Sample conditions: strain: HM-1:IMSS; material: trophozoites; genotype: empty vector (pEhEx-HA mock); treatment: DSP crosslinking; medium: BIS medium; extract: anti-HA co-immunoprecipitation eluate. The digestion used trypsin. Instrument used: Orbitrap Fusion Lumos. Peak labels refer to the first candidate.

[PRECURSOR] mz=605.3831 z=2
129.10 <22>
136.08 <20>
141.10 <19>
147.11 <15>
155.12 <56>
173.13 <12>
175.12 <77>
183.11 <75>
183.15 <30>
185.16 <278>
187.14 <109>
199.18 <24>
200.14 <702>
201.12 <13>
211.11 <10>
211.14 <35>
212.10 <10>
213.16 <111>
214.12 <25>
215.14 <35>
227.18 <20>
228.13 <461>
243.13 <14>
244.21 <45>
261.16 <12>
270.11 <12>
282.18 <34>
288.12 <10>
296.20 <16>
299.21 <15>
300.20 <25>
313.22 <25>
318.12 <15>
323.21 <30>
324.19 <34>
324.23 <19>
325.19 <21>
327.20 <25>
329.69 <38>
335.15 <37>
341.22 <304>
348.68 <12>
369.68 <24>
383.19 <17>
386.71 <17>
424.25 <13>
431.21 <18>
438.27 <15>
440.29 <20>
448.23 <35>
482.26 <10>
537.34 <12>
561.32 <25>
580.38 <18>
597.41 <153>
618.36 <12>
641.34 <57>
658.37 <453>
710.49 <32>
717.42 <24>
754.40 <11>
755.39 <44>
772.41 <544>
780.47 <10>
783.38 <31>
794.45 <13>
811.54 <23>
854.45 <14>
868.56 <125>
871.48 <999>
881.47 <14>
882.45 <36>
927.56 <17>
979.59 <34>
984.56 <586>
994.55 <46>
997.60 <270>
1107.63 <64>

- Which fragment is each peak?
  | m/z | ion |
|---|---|
| 175.12 | y1+ |
| 597.41 | y5+ |
| 299.21 | y5++ |
| 710.49 | y6+ |
| 811.54 | y7+ |
| 868.56 | y8+ |
| 997.60 | y9+ |
| 213.16 | b2+ |
| 580.38 | y5-NH3+ |
| 979.59 | y9-H2O+ |
| 324.19 | b3-H2O+ |
| 482.26 | b5-H2O+ |
| 185.16 | a2+ |

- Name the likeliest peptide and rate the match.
  1. VIEGTIPLIVR [near certain]
Likely co-fragmented peptide: NLIVNPLLC[+57.0215]R (2+, m/z 606.35): b2+ 228.13, y2+ 335.15, b3+ 341.22, b4+ 440.29, y3+ 448.23, y4+ 561.32, y5+ 658.37, y6+ 772.41, y7+ 871.48, y8+ 984.56